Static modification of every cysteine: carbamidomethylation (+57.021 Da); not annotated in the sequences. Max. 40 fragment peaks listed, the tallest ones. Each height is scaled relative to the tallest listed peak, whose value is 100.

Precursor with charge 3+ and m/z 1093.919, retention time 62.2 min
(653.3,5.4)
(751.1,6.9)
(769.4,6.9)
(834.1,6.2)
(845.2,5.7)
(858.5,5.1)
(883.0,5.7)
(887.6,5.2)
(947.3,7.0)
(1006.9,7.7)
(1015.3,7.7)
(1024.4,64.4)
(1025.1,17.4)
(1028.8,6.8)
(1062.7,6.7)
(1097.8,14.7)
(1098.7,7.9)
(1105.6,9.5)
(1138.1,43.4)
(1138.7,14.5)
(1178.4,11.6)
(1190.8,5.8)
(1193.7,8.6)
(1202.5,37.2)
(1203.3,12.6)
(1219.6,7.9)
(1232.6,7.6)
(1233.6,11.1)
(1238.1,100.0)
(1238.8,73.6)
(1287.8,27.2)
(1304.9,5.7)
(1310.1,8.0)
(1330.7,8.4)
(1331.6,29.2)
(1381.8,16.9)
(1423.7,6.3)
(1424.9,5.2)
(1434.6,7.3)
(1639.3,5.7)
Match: ETWTTSVAEVQPSVLQVVN[+0.9840]LPLVERPVCK
Conf.: 0.50
Close rivals: ETWTTSVAEVQPSVLQ[+0.9840]VVNLPLVERPVCK (0.30)
Too few site-determining ions to place the modification firmly.
Identified fragments (best match):
m/z 1238.1: y22(2+)
m/z 1024.4: y18(2+)
m/z 1138.1: y20(2+)
m/z 1202.5: y21(2+)
m/z 1331.6: y24(2+)
m/z 1287.8: y23(2+)
m/z 1381.8: y25(2+)
m/z 1097.8: y9
m/z 1193.7: y10-17 or y21-18(2+)
m/z 1098.7: y9 13C
m/z 1232.6: b11
m/z 883.0: y15(2+)
m/z 887.6: y7
m/z 858.5: b8-18

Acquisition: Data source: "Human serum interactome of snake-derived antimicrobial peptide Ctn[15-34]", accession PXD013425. The sample was sourced from Homo sapiens. Proteolysis: trypsin. Peptides were fragmented with CID and the spectra were recorded on LTQ Orbitrap Velos. Low-resolution MS/MS; allow 0.5 m/z on fragment masses.